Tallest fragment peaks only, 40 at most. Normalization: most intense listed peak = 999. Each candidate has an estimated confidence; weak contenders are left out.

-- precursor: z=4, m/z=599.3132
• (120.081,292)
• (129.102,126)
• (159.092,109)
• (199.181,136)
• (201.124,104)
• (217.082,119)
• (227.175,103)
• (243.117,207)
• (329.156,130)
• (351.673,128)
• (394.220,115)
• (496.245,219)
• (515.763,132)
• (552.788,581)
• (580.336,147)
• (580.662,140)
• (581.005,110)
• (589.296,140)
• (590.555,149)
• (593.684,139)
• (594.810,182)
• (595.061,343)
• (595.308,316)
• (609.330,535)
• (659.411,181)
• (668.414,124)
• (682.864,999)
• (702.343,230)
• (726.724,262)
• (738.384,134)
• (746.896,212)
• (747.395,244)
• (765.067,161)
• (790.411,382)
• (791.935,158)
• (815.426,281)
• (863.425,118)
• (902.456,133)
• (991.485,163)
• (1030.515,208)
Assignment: TDERISLSQFLIQEFHTTTK - 99%
Modified residues: none
Formula: C106H168N28O35
Calculated mass: 2393.2227 Da
Error: +0.4 ppm
Matched intensity: 80%
Order not shown by the fragments: E3-S6, E14-K20
Fragment assignments:
| m/z | ion |
|---|---|
| 682.864 | y11++ |
| 552.788 | y9++ |
| 609.330 | y10++ |
| 790.411 | y13++ |
| 595.061 | p-NH3++++ |
| 595.308 | p-NH3++++ isotope |
| 120.081 | imm. F |
| 815.426 | b7 |
| 726.724 | y18+++ |
| 747.395 | y12++ isotope |
| 702.343 | b6 |
| 496.245 | y8++ |
| 746.896 | y12++ |
| 1030.515 | b9 |
| 594.810 | p-H2O++++ |
| 991.485 | y8 |
| 765.067 | y19+++ |
| 589.296 | b10++ |
| 199.181 | internal-LI-CO |
| 738.384 | y12-NH3++ |
| 902.456 | b8 |
| 515.763 | b9++ |
| 351.673 | b6++ |
| 129.102 | y1-H2O |
| 217.082 | b2 |
| 863.425 | y7 |
| 201.124 | internal-IS |
| 227.175 | internal-LI |

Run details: Sample conditions: run type: standard. These are HCD spectra. Origin: chemical peptide synthesis.